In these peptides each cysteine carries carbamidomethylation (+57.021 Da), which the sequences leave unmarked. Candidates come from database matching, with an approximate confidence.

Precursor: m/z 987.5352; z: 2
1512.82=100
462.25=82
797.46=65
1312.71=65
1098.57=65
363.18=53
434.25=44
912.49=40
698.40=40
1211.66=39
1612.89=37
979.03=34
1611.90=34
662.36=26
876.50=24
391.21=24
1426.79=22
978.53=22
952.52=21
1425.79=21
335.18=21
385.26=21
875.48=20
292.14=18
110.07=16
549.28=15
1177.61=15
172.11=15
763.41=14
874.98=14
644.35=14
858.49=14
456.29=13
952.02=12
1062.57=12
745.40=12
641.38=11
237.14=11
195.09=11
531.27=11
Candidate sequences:
#1 APGHVSLTLWDVGGQAPLR	almost certain
Modifications: none
Chemical formula: C89H140N26O25
Precursor error: +3.8 ppm
Cleavages seen: 14 of 18
Protein match: ADP-ribosylation factor-like protein 11 (ARL11, Q969Q4)
Location: 53-71
Organism: Homo sapiens
Residues the ladder does not order: P2-G3, G14-Q15, P17-R19
Matched peaks: 110.07 -> immonium H | 195.09 -> int GH | 237.14 -> int HV | 292.14 -> int PGH | 335.18 -> a4 | 363.18 -> b4 | 385.26 -> y3 | 391.21 -> int PGHV | 434.25 -> a5 | 456.29 -> y4 | 462.25 -> b5 | 531.27 -> b6-H2O | 549.28 -> b6 | 641.38 -> y6 | 644.35 -> b7-H2O | 662.36 -> b7 | 698.40 -> y7 | 745.40 -> b8-H2O | 763.41 -> b8 | 797.46 -> y8 | 858.49 -> b9-H2O | 874.98 -> y16++ | 875.48 -> y16++ isotope | 876.50 -> b9 | 912.49 -> y9 | 952.02 -> y18++ | 952.52 -> y18++ isotope | 978.53 -> prec-H2O++ | 979.03 -> prec-H2O++ isotope | 1062.57 -> b10 | 1098.57 -> y10 | 1177.61 -> b11 | 1211.66 -> y11 | 1312.71 -> y12 | 1425.79 -> y13 | 1426.79 -> y13 isotope | 1512.82 -> y14 | 1611.90 -> y15 | 1612.89 -> y15 isotope

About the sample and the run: The sample originates from Homo sapiens. The digest was prepared with trypsin. Fragmentation was carried out by HCD.